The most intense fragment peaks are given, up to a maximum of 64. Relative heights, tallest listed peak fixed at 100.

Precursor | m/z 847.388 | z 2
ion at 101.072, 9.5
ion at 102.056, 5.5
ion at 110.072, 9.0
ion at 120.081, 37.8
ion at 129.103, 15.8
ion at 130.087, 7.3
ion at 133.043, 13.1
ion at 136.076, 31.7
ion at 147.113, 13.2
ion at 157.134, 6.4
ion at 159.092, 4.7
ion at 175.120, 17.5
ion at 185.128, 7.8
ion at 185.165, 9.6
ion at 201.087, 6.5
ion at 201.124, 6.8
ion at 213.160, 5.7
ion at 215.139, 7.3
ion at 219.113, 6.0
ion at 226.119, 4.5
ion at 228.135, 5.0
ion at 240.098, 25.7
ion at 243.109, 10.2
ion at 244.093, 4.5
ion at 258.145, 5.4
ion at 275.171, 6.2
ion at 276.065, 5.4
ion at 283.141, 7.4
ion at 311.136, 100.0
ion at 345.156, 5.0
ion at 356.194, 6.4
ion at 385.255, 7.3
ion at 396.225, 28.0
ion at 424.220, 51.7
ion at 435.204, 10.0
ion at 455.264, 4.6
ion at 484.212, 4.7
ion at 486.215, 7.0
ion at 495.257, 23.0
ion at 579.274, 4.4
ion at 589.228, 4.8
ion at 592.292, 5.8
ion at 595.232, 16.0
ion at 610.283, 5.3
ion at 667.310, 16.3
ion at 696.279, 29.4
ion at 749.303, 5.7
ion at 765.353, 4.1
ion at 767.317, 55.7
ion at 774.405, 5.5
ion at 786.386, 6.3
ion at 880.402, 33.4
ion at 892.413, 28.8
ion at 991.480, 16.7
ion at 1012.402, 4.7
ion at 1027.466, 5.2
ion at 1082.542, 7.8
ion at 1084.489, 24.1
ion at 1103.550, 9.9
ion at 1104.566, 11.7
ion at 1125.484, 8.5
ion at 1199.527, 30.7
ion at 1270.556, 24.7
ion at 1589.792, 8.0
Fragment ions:
| m/z | ion |
|---|---|
| 311.136 | b3 |
| 767.317 | y6 |
| 424.220 | b4 |
| 120.081 | immonium F |
| 880.402 | y7 |
| 1199.527 | y10 |
| 696.279 | y5 |
| 396.225 | a4 |
| 240.098 | b2 |
| 1270.556 | y11 |
| 1084.489 | y9 |
| 495.257 | b5 |
| 667.310 | b7 |
| 595.232 | y4 |
| 129.103 | y1-H2O |
| 147.113 | y1 |
| 133.043 | immonium C(cam) |
| 435.204 | y3 |
| 101.072 | immonium Q |
| 185.128 | internal AL |
| 283.141 | a3 |
| 130.087 | y1-NH3 |
| 157.134 | internal AL-CO |
| 275.171 | y2 |
| 749.303 | y6-H2O |
| 258.145 | y2-NH3 |
| 610.283 | b6 |
| 1027.466 | y8 |
| 244.093 | internal ADG |
Rank 1: (pyro)-QQALADGFIATC(cam)C(cam)QK
Confidence in the match: 0.99
Theoretical neutral mass: 1692.7600 Da | Matched intensity: 68% | From protein: SET domain-containing protein (Tb09.211.1620, Q38DZ4) | Location: 108-122 | Measured neutral mass: 1692.761 Da | Residues the ladder does not order: Q1-Q2

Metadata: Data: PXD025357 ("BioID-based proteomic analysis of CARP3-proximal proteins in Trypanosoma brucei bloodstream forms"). The sample was prepared from Trypanosoma brucei. Digested with trypsin. Instrument used: Q Exactive. Peaks come from MaxQuant's processed lists, in which most multiply charged fragments are given as 1+.